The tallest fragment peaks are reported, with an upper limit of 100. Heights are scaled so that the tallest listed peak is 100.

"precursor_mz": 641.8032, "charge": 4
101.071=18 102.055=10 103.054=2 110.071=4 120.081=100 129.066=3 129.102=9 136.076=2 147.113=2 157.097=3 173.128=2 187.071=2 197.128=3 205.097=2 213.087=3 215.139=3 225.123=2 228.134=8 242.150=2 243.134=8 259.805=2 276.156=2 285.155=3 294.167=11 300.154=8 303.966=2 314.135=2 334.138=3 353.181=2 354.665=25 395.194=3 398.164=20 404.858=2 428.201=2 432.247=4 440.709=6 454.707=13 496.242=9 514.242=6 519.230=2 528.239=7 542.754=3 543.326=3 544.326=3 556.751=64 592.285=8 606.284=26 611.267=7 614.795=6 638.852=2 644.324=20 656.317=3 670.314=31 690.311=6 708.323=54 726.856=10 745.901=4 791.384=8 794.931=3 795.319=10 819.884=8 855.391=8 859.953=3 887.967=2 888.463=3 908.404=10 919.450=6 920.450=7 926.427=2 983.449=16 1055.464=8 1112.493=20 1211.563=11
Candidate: RHPC[Carbamidomethyl]EDIFGVQLEGAFPDTM[Oxidation]TK (99%)
Mods: carbamidomethylation on C4 and oxidation on M20
Precursor error: +0.1 ppm
Bond coverage: 16 of 21
From protein: tRNA-dihydrouridine(47) synthase [NAD(P)(+)]-like (Dus3l, Q91XI1)
Species: Mus musculus
Observed mass: 2563.184 Da
Peaks accounted for: Imm-Q at 101.071 | Imm-E at 102.055 | Imm-H at 110.071 | Imm-F at 120.081 | GA internal at 129.066 | y1-H2O at 129.102 | y1 at 147.113 | GV internal at 157.097 | EG internal at 187.071 | FG internal at 205.097 | PD internal at 213.087 | LE-CO internal at 215.139 | LE-H2O internal at 225.123 | VQ internal at 228.134 | QL internal at 242.150 | LE internal at 243.134 | b2-H2O at 276.156 | GVQ internal at 285.155 | b2 at 294.167 | LEG internal at 300.154 | PDT internal at 314.135 | y6++ at 354.665 | y3 at 395.194 | b6++ at 398.164 | y7++ at 428.201 | y4-CH4SO at 432.247 | b7++ at 454.707 | y4 at 496.242 | b8-H2O++ at 519.230 | b8++ at 528.239 | b9++ at 556.751 | b10++ at 606.284 | y5 at 611.267 | y6-CH4SO at 644.324 | b11++ at 670.314 | y6 at 708.323 | b12++ at 726.856 | b13++ at 791.384 | b6 at 795.319 | b14++ at 819.884 | y7 at 855.391 | b7 at 908.404 | y9-CH4SO at 919.450 | y9-CH4SO isotope at 920.450 | y8 at 926.427 | y9 at 983.449 | b8 at 1055.464 | b9 at 1112.493 | b10 at 1211.563

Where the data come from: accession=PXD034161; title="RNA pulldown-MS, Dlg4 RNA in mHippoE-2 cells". Sample source (organism): Mus musculus. Recorded for this sample: strain: mHippoE-2; material: hippocampal cell line lysate; extract: RNA pulldown, streptavidin-agarose, biotin elution. Digestion: trypsin. Instrument: Q Exactive HF.